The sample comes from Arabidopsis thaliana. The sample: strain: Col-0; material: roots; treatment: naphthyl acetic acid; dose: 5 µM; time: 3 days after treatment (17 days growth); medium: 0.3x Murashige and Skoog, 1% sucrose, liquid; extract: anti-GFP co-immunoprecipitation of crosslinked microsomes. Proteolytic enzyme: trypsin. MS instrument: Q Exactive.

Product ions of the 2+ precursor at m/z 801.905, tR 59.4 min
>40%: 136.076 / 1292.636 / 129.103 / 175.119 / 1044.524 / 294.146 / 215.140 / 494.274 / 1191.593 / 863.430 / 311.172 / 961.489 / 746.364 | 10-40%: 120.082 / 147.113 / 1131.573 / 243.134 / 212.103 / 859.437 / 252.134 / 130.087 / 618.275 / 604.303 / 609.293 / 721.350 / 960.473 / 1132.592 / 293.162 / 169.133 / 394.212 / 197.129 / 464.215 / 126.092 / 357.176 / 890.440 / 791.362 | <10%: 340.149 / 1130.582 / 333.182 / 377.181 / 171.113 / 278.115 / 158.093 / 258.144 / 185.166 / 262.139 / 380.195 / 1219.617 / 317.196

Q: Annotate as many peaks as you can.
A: 175.12 is y1 +R, 494.27 is y4 +FTA, 609.29 is y5 +D, 746.36 is y6 +H, 859.44 is y7 +L, 1044.52 is y9 +GQ, 1191.59 is y10 +F, 1292.64 is y11 +T, 212.10 is b2 +NP, 311.17 is b3 +V, 158.09 is y1-17, 293.16 is b3-18, 294.15 is b3-17, 394.21 is b4-18, 169.13 is int PV-28, 197.13 is int PV, 120.08 is immonium F

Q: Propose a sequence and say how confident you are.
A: NPVTFGQLHDFTAR, 99%

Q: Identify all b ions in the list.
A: b2 and b3.